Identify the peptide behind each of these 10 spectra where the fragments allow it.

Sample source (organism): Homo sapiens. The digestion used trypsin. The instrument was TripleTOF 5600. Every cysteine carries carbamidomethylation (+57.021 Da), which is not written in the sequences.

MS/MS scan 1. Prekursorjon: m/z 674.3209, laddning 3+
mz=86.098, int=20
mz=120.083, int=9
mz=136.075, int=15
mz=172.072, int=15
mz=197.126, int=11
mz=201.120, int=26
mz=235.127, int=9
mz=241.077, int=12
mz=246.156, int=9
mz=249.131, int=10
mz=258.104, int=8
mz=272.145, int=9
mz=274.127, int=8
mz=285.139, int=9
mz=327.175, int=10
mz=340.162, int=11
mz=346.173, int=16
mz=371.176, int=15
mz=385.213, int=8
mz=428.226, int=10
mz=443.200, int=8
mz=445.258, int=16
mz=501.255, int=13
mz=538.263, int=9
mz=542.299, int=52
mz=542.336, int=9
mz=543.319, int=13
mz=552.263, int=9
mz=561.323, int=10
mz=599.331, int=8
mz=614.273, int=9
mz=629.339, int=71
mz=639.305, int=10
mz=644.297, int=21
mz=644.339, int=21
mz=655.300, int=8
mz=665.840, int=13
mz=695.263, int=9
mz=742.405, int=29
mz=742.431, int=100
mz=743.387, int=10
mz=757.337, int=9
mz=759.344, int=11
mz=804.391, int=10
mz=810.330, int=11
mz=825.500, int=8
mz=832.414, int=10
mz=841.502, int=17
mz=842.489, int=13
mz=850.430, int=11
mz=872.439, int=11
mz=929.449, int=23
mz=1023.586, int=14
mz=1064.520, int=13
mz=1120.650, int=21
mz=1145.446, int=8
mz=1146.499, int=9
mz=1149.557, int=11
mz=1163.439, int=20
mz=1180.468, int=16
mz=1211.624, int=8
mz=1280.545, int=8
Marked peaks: 445.26 = y4, 542.30 = y5 +P, 629.34 = y6 +S, 742.43 = y7 +I, 841.50 = y8 +V, 172.07 = b2 +GN, 1180.47 = b11, 428.23 = y4-NH3, 1163.44 = b11-NH3, 86.10 = imm. L/I, 120.08 = imm. F
Assignment: GNLNFTCDGNSVISPVGNR - probable, 90%
Intensity explained: 36% | Taxon: Homo sapiens | Order taken from the database: G1-N2, L3-S11, V16-R19

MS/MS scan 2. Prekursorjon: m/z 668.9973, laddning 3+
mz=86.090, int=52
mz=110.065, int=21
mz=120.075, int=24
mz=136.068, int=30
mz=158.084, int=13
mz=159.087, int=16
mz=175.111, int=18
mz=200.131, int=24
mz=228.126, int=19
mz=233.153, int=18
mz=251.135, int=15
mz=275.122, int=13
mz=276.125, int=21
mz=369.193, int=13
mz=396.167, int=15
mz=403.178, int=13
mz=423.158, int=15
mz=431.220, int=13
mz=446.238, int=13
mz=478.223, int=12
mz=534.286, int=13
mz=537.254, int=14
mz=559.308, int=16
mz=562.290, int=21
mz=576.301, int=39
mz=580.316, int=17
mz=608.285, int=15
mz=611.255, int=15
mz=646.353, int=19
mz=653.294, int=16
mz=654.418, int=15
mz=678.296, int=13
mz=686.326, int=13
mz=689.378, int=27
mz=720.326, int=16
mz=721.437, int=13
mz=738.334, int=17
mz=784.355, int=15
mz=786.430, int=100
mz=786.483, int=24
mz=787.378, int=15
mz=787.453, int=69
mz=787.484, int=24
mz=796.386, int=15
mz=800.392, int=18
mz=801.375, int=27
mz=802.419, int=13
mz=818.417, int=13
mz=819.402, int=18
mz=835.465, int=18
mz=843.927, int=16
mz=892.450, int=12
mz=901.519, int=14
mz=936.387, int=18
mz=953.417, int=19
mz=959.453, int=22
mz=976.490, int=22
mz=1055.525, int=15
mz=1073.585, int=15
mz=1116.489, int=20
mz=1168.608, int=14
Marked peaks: 580.32 = y11^2+, 423.16 = b4, 959.45 = b8, 787.38 = b14^2+, 843.93 = b15^2+ +L
Assignment: DSYGYIFLSNKDGLLGSR - unlikely, 30%; alternatively TSLEVSLGELGGEKCRGGR - unlikely, 15%
More than one sequence is compatible with the scan.

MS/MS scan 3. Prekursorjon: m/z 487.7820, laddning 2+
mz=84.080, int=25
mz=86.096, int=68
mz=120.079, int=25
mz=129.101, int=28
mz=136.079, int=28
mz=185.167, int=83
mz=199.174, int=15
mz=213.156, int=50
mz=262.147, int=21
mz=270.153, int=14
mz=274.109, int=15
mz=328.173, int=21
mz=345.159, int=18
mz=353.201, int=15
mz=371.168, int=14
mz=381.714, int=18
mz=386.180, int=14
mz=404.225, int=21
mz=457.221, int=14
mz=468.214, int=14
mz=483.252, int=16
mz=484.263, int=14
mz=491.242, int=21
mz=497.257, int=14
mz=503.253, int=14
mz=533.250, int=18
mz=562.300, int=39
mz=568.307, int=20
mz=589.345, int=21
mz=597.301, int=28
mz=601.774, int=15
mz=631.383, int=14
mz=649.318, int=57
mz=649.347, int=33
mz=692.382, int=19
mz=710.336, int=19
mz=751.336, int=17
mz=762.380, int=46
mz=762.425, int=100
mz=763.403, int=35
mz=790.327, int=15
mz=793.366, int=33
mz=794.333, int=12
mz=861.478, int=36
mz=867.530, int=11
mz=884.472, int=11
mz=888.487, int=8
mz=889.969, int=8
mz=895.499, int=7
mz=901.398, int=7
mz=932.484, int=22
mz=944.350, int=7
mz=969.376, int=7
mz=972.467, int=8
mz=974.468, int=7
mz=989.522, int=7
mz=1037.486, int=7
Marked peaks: 404.23 = y3 +WAK, 562.30 = y5 +AS, 649.32 = y6 +S, 762.43 = y7 +I, 381.71 = y7^2+, 861.48 = y8 +V, 213.16 = b2 +LV, 129.10 = y1-H2O, 185.17 = a2, 84.08 = imm. K-NH3, 86.10 = imm. L/I
Assignment: LVISASWAK - possible, 50%

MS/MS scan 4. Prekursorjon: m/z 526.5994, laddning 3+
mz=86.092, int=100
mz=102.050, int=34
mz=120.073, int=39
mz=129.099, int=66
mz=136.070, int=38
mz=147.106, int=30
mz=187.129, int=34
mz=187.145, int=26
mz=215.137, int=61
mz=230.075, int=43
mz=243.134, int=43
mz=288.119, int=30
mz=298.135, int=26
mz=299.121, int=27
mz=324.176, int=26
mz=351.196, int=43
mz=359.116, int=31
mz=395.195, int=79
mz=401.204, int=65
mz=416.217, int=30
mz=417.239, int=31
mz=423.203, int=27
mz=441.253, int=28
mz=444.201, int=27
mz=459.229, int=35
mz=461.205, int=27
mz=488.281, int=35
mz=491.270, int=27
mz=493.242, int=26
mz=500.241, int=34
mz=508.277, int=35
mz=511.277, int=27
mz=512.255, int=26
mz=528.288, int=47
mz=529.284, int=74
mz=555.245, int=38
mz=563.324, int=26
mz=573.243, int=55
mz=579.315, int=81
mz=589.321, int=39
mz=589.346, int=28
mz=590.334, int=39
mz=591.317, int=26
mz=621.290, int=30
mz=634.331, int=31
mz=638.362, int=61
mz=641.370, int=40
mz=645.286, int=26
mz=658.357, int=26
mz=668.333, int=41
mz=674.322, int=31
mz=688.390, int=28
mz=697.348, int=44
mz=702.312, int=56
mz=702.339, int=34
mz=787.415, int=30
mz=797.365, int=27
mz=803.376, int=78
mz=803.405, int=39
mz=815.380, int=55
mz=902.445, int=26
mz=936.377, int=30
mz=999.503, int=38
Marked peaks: 702.34 = y6, 803.38 = y7 +T, 902.45 = y8 +V, 999.50 = y9 +P, 697.35 = y13^2+, 508.28 = b5, 579.32 = b6 +A, 658.36 = b7-H2O
Assignment: IAPPEAPVTGYMFGK - probable, 95%
Intensity explained: 15% | Taxon: Homo sapiens | Order taken from the database: I1-A2, P3-E5, G10-K15

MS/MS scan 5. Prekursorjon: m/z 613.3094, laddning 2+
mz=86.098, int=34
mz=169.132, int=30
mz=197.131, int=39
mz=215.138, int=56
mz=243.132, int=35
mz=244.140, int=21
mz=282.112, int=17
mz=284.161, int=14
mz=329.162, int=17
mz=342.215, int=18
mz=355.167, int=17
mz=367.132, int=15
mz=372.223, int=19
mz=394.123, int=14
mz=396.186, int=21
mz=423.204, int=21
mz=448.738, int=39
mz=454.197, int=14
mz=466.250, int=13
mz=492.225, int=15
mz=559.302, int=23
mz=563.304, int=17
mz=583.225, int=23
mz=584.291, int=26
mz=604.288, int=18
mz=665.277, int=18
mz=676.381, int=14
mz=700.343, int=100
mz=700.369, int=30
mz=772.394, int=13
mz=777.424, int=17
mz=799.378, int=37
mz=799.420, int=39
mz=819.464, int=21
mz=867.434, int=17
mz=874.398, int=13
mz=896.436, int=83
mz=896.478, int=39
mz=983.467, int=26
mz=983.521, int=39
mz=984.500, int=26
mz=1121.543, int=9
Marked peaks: 466.25 = y3 +QYR, 700.34 = y5 +SF, 799.42 = y6 +V, 896.48 = y7 +P, 448.74 = y7^2+, 243.13 = b2 +EL, 215.14 = a2, 284.16 = int(SPV), 86.10 = imm. L/I
Assignment: ELSPVSFQYR - likely, 75%

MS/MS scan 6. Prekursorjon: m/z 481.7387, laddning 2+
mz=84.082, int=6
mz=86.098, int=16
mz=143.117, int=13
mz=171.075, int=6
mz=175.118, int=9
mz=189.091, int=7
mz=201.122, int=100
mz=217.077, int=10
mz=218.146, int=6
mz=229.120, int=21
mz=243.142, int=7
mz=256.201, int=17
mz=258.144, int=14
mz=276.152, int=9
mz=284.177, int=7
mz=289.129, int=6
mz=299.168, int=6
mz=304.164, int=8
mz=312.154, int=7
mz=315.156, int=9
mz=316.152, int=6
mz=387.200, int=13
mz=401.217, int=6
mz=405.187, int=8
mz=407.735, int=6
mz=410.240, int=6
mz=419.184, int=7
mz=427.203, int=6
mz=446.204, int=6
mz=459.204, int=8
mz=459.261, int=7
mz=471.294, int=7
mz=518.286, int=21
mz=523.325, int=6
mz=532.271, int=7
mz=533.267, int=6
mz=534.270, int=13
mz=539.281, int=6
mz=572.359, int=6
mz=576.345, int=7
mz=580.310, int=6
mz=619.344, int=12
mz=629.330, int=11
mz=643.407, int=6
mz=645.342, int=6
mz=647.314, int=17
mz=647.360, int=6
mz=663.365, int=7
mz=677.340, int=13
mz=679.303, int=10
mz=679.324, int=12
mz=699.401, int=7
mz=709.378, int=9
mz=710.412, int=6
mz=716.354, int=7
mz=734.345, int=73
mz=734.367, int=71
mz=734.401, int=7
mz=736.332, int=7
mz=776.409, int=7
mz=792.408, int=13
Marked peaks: 276.15 = y2 +EK, 518.29 = y4 +LE, 647.31 = y5 +E, 734.37 = y6 +S, 229.12 = b2 +DL, 316.15 = b3 +S, 258.14 = y2-H2O, 629.33 = y5-H2O, 315.16 = y5-H2O^2+, 716.35 = y6-H2O, 201.12 = a2, 84.08 = imm. K-NH3, 86.10 = imm. L/I
Assignment: DLSELEEK - unlikely, 30%

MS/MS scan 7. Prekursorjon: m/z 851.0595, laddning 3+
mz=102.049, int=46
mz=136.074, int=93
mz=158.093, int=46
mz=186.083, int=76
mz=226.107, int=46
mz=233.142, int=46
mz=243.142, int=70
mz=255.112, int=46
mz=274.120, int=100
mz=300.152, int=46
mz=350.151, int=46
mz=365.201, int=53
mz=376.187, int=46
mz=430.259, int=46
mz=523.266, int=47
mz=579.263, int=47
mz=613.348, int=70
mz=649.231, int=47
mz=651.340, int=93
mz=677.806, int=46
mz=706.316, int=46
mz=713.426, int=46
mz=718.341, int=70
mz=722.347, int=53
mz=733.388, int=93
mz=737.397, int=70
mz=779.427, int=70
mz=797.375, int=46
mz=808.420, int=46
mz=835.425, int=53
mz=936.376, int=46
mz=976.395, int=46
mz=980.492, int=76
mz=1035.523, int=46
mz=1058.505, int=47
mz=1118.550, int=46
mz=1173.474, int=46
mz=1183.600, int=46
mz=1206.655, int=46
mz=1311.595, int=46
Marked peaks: -
Assignment: not identified

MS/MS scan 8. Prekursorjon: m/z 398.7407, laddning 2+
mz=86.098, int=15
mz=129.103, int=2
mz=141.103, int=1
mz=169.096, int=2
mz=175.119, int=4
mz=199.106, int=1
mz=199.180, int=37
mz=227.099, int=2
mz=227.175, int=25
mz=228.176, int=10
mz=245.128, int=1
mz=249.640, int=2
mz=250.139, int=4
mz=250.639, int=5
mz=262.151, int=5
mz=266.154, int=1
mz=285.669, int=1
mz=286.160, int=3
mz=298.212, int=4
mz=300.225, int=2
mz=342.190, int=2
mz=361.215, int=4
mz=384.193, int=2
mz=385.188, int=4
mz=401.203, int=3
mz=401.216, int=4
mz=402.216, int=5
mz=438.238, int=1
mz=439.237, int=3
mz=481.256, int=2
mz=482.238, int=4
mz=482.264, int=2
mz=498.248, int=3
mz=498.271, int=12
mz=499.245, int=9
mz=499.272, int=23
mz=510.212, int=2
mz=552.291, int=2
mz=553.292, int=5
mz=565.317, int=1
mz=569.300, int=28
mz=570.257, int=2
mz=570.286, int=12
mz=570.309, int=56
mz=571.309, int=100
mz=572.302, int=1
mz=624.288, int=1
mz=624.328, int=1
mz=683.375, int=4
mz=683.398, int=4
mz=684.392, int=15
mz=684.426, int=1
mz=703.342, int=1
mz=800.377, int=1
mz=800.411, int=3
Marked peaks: -
Assignment: not identified

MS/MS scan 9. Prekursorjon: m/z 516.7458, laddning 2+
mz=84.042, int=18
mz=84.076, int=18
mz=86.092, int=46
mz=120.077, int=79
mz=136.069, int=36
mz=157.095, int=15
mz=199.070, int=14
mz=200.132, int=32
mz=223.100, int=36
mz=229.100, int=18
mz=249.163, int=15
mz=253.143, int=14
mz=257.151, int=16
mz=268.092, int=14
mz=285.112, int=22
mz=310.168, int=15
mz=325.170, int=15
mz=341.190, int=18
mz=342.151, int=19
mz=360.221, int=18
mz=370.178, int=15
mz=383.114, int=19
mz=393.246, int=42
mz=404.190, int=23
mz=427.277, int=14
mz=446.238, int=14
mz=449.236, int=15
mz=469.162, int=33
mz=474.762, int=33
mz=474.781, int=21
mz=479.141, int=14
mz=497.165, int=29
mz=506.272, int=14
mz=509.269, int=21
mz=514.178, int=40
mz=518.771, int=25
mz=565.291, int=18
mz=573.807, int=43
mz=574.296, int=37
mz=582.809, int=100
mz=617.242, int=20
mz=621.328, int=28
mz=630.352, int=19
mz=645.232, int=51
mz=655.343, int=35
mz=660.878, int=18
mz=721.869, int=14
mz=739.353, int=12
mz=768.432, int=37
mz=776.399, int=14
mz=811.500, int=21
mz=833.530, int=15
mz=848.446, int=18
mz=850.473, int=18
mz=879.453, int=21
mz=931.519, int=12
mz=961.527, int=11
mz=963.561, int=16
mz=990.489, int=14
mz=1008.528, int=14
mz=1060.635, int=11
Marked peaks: -
Assignment: not identified

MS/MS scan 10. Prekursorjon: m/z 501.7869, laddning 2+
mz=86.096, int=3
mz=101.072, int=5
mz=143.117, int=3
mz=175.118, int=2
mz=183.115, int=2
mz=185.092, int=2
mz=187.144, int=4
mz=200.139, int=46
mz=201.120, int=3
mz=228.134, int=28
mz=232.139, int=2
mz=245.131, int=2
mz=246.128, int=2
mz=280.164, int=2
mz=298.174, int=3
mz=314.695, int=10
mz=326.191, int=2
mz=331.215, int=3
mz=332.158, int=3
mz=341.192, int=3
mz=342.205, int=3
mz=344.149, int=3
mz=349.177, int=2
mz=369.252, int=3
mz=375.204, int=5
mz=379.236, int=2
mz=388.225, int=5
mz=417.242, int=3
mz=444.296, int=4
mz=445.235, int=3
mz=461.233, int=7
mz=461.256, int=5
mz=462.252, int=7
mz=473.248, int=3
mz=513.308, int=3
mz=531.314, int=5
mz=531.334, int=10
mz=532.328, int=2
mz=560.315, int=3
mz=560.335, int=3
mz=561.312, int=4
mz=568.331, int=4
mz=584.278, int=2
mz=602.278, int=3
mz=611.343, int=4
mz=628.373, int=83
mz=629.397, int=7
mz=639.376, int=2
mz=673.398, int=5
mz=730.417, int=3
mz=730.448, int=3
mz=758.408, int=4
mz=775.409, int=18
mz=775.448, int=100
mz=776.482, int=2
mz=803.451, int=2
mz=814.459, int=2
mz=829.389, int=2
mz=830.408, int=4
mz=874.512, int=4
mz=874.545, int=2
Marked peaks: 175.12 = y1 +R, 461.26 = y4 +ASQ, 560.32 = y5 +V, 775.45 = y7 +SK, 388.23 = y7^2+, 874.51 = y8 +V, 228.13 = b2 +QV, 758.41 = y7-NH3, 101.07 = a1, 200.14 = a2
Assignment: QVSKVASQR - unlikely, 35%